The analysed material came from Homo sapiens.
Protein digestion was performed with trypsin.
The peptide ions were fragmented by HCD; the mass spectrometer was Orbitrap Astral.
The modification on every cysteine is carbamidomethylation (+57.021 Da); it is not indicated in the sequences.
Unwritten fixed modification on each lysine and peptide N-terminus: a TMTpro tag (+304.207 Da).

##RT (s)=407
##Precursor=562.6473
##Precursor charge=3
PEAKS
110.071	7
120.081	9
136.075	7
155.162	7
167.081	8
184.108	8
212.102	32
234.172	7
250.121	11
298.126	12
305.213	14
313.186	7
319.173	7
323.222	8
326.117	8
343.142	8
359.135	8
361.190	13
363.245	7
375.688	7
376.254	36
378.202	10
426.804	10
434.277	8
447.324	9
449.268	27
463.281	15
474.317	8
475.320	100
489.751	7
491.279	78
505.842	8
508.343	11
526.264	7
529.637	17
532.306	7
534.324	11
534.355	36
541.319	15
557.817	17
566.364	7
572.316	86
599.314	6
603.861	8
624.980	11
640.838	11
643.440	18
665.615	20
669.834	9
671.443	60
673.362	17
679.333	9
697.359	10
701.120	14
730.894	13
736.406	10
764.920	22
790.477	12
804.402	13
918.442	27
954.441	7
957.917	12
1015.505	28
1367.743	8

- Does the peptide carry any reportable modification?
  Nope.

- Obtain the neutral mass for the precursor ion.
  In daltons, 1684.920, from (m/z − 1.00728) × 3.

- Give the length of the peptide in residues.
  A total of 14 residues.

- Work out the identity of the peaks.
  572.316 (y6), 673.362 (y7), 804.402 (y8), 918.442 (y9), 1015.505 (y10), 376.254 (b1), 475.320 (b2), 671.443 (b4), 447.324 (a2), 343.142 (int PNM), 305.213 (tag ion)

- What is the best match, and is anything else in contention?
  AVPVPNMTPSGVGR [99%]

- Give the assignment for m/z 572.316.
  The peak at m/z 572.316 belongs to y6, i.e. the last 6 residues (PSGVGR), charge 1+.